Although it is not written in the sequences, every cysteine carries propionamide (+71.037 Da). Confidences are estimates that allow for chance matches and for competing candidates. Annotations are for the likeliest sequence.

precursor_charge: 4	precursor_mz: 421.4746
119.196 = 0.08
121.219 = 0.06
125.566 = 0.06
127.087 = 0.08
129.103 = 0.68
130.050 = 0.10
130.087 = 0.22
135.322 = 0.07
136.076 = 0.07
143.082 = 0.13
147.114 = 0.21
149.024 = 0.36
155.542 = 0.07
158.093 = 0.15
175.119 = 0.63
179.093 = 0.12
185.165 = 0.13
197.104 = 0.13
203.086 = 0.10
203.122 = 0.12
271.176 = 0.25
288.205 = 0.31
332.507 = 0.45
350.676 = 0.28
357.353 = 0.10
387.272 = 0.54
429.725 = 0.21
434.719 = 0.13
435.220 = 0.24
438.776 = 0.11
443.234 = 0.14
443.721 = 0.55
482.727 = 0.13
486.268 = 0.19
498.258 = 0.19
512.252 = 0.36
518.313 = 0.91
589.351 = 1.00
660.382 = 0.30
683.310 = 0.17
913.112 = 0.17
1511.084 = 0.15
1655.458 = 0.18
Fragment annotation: y1+ 175.119, y2+ 288.205, y3+ 387.272, y4+ 518.313, y5+ 589.351, y6+ 660.382, b5++ 350.676, b7++ 443.721, b8++ 512.252, y1-NH3+ 158.093, y2-NH3+ 271.176, b5-NH3+ 683.310, b7-H2O++ 434.719, int AA 143.082, int AM 203.086
Call: RREEEVSHAAMVIR (very high, 99%)
Calculated monoisotopic mass: 1681.8682 Da
Precursor error: +0.6 ppm
Matched intensity: 55%
Observed mass: 1681.869 Da

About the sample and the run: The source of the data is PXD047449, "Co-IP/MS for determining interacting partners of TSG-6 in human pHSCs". Sample source (organism): Homo sapiens. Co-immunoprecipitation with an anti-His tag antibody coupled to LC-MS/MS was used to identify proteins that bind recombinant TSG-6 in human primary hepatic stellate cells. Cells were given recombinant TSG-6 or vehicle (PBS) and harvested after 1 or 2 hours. Conditions of this sample: material: primary hepatic stellate cells; treatment: recombinant His-tagged TSG-6; time: 2 h; extract: anti-His tag co-immunoprecipitation. Protein digestion was performed with trypsin. Acquisition details: instrument Orbitrap Fusion, fragmentation HCD.